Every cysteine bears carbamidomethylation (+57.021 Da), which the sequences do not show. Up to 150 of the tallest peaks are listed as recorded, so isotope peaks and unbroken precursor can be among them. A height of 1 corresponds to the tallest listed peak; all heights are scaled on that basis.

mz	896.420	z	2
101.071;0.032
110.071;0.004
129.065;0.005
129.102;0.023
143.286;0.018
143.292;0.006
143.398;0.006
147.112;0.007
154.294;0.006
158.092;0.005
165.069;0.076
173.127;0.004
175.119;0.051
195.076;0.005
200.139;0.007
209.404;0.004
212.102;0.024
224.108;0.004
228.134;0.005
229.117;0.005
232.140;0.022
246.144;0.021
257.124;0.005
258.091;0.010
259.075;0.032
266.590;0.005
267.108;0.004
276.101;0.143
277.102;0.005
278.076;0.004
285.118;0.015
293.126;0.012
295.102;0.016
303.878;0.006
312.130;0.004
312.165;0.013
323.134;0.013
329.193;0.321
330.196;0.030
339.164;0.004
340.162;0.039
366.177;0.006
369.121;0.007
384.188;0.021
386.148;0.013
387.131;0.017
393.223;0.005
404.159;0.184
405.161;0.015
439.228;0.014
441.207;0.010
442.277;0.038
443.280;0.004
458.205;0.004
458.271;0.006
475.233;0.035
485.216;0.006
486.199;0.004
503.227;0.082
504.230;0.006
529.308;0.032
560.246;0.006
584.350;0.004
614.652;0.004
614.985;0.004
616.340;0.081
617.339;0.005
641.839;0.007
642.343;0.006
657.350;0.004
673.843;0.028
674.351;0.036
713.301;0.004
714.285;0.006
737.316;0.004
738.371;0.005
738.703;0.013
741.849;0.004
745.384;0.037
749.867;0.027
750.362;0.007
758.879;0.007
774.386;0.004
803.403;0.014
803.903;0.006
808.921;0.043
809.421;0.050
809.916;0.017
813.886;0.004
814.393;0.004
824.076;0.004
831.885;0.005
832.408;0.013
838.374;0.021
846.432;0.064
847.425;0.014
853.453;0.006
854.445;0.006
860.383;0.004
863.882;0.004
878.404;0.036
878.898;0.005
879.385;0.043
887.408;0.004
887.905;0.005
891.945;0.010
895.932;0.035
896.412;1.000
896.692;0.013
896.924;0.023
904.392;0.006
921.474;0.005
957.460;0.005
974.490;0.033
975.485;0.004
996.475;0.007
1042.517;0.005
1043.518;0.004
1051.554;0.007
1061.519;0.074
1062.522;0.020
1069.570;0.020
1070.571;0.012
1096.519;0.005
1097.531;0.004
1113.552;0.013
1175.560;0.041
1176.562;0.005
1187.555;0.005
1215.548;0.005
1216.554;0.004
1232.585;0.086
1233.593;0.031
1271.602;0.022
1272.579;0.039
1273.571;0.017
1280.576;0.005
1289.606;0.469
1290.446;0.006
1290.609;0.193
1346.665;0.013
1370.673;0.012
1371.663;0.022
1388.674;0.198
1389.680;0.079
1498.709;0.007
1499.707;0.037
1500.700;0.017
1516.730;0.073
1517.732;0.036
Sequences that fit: {"M(+15.99)QQVGGNSQTESSLPGR": "very high"}
Mods: oxidation on M1
Elemental formula: C70H118N24O29S
Calculated monoisotopic mass: 1790.8217 Da
Bond coverage: 15 of 16
Protein match: C-Jun-amino-terminal kinase-interacting protein 3 (MAPK8IP3, Q9UPT6)
Residues: 184-200
Taxon: Homo sapiens
Annotation: 896.412 is p^2+ | 1289.606 is y13 | 329.193 is y3 | 1388.674 is y14 | 1290.609 is y13 isotope | 404.159 is b3 | 276.101 is b2 | 1232.585 is y12 | 503.227 is b4 | 616.340 is y6 | 1389.680 is y14 isotope | 1061.519 is y10 | 1516.730 is y15 | 846.432 is y8 | 175.119 is y1 | 1175.560 is y11 | 340.162 is b3-64 | 1272.579 is y13-17 | 442.277 is y4 | 1499.707 is y15-17 | 745.384 is y7 | 1517.732 is y15 isotope | 475.233 is a4 | 974.490 is y9 | 529.308 is y5 | 101.071 is imm. Q | 259.075 is b2-17 | 1233.593 is y12 isotope | 330.196 is y3 isotope | 749.867 is y15-18^2+ | 212.102 is b2-64 | 232.140 is y2 | 1271.602 is y13-18 | 1062.522 is y10 isotope | 1273.571 is y13-17 isotope | 1500.700 is y15-17 isotope | 387.131 is b3-17 | 405.161 is TESS internal | 439.228 is b4-64 | 386.148 is b3-18 | 312.165 is y3-17 | 1370.673 is y14-18 | 258.091 is b2-18 | 750.362 is y15-18^2+ isotope | 200.139 is QV-28 internal | 485.216 is b4-18 | 714.285 is b7-17 | 504.230 is b4 isotope | 560.246 is b5 | 1215.548 is y12-17 | 957.460 is y9-17 | 158.092 is y1-17 | 228.134 is QV internal | 257.124 is QQ internal | 887.905 is p-18^2+ isotope | 1176.562 is y11 isotope | 617.339 is y6 isotope | 277.102 is b2 isotope | 486.199 is b4-17 | 813.886 is y16-18^2+ | 887.408 is p-18^2+ | 814.393 is y16-18^2+ isotope | 975.485 is y9 isotope | 1216.554 is y12-17 isotope | 443.280 is y4 isotope | 713.301 is b7-18

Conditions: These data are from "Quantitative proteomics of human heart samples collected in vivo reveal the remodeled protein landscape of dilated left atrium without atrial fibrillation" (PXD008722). The sample under study is from Homo sapiens. The sample: material: right atrium biopsy; clinical group: mitral valve regurgitation; fraction: 10. The digestion used trypsin. The instrument was Q Exactive, and the fragmentation method was HCD.